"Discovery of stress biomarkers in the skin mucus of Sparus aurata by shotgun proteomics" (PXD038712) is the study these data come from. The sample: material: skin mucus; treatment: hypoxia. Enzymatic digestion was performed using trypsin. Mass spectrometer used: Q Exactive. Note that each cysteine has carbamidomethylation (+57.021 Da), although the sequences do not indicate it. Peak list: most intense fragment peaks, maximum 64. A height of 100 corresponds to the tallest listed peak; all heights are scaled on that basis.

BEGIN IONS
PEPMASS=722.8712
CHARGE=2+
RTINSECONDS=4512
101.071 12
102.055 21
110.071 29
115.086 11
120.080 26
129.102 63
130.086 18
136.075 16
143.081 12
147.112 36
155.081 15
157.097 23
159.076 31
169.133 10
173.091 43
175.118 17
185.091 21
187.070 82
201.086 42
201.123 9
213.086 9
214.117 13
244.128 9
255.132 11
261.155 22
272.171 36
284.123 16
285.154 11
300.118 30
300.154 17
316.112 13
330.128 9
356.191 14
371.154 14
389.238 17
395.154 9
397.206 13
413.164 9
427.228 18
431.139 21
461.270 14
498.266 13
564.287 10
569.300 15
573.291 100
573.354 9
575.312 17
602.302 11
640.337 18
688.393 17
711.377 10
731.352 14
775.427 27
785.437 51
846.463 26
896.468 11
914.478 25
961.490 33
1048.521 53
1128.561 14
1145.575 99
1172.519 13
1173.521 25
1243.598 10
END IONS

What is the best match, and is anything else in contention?
DALPSDASLNSLNK
Match confidence: 0.99

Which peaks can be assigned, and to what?
ion	m/z
y1-H2O	129.102
y1-NH3	130.086
y1	147.112
int PS-CO	157.097
a2	159.076
int PS	185.091
b2	187.070
int SL	201.123
y2-NH3	244.128
y2	261.155
int PSD	300.118
b3	300.154
int PSDA	371.154
b4	397.206
y4	461.270
y11-H2O^2	564.287
y11^2	573.291
y5	575.312
y6	688.393
y7	775.427
y8	846.463
y9	961.490
y10	1048.521
y11	1145.575
Probably mixed in: AEDDVEPDAILEK/2 at m/z 722.35, with b2 201.086, b3 316.112, y3 389.238, b4 431.139, y5 573.354, y7 785.437, y8 914.478, y11 1243.598